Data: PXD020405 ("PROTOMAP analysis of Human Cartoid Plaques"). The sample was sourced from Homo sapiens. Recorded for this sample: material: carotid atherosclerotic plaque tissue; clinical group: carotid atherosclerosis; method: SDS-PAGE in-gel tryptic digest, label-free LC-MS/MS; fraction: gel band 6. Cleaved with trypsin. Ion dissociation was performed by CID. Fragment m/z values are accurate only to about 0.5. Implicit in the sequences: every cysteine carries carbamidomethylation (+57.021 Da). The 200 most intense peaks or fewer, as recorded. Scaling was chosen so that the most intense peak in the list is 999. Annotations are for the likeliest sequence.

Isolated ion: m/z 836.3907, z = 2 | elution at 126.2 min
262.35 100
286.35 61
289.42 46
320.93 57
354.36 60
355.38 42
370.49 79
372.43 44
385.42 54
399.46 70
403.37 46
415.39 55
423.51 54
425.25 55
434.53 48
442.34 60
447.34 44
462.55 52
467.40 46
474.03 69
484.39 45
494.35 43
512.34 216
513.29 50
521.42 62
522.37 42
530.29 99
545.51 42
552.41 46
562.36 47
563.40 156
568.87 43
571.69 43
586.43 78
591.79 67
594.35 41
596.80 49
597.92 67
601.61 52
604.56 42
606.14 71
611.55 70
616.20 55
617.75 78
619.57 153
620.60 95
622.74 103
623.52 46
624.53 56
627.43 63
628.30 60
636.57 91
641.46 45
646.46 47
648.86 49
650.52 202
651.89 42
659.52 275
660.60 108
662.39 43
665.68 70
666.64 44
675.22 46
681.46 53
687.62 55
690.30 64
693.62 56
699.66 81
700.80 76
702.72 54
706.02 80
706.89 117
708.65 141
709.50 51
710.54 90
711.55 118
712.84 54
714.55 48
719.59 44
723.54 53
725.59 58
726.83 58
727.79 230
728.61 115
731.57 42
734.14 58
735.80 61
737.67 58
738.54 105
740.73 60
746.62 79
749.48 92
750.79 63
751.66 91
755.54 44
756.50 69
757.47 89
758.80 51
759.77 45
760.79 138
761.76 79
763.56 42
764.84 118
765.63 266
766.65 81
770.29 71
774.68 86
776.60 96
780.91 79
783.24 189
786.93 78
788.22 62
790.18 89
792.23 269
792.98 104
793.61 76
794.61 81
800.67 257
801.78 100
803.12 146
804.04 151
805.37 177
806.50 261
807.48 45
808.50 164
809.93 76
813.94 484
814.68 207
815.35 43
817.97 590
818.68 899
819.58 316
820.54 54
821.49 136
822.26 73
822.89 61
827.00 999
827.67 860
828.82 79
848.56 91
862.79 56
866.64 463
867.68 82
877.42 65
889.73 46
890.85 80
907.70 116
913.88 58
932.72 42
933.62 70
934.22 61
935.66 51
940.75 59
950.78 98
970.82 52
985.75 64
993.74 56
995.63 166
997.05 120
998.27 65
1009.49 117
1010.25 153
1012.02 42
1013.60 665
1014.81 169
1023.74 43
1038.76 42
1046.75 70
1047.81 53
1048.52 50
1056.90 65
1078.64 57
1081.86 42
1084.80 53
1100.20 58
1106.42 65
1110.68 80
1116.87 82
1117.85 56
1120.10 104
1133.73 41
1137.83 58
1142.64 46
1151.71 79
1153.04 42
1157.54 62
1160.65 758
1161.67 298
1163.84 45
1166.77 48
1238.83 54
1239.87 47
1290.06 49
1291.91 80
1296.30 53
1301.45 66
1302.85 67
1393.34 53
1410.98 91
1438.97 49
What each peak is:
| m/z | ion |
|---|---|
| 262.35 | y2 |
| 521.42 | y5 |
| 650.52 | y6 |
| 765.63 | y7 |
| 866.64 | y8 |
| 1013.60 | y9 |
| 1160.65 | y10 |
| 751.66 | y13(2+) |
| 286.35 | b3 |
| 399.46 | b4 |
| 512.34 | b5 |
| 659.52 | b6 |
| 806.50 | b7 |
| 907.70 | b8 |
| 1151.71 | b10 |
| 1238.83 | b11 |
| 1410.98 | b13 |
| 848.56 | y8-18 |
| 995.63 | y9-18 |
| 1142.64 | y10-18 |
| 641.46 | b6-18 |
| 889.73 | b8-18 |
| 1133.73 | b10-18 |
| 827.00 | p-18(2+) |
| 513.29 | b5 M+1 |
| 660.60 | b6 M+1 |
| 766.65 | y7 M+1 |
| 807.48 | b7 M+1 |
| 867.68 | y8 M+1 |
| 1161.67 | y10 M+1 |
| 1239.87 | b11 M+1 |
Rank 1: AVDLLFFTDESGDSR, 0.90
Modified residues: none | Monoisotopic mass: 1670.7788 Da | Mass error: -7.1 ppm | Explained intensity: 28% | Bonds covered: 11 of 14 | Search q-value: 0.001 | Protein: Complement C1r subcomponent (C1R, P00736) | Position in protein: 282-296 | Organism: Homo sapiens | Order not shown by the fragments: A1-V2, G12-D13, S14-R15